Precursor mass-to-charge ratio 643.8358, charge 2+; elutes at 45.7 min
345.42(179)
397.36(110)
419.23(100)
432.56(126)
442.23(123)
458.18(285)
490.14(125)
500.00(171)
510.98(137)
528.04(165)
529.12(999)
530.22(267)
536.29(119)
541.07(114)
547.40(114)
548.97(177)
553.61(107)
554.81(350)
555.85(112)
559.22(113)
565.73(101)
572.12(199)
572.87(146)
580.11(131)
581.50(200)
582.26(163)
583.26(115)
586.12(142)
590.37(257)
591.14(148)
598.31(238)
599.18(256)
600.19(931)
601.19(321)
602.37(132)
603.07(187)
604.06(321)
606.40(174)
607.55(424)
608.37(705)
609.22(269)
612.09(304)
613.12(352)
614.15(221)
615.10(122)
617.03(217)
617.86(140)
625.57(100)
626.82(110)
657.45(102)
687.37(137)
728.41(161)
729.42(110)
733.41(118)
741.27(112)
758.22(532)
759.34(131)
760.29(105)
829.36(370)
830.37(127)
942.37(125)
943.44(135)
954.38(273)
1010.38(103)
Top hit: [Carbamidomethyl]-GTELTQAPVWK [low] or GTE[Carbamidomethyl]LTQAPVWK [very low]
Too few site-determining ions to place the modification firmly.
What each peak is (best match): 458.18 = b4; 529.12 = y4; 530.22 = y4 iso1; 559.22 = b5; 600.19 = y5; 601.19 = y5 iso1; 687.37 = b6; 728.41 = y6; 741.27 = b7-17; 758.22 = b7; 759.34 = b7 iso1; 829.36 = y7; 830.37 = y7 iso1; 942.37 = y8; 954.38 = b9

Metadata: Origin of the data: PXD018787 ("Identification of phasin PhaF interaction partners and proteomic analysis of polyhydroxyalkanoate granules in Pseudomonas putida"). Sample from Pseudomonas putida KT2440. The sample: strain: KT2440; material: PHA granules; medium: M63 nitrogen-limited minimal medium with 15 mM sodium octanoate; time: 24 hours; extract: glycerol gradient granule isolation. Enzyme: trypsin. Fragmentation: CID; instrument: LTQ Orbitrap Velos. Low-resolution MS/MS; allow 0.5 m/z on fragment masses.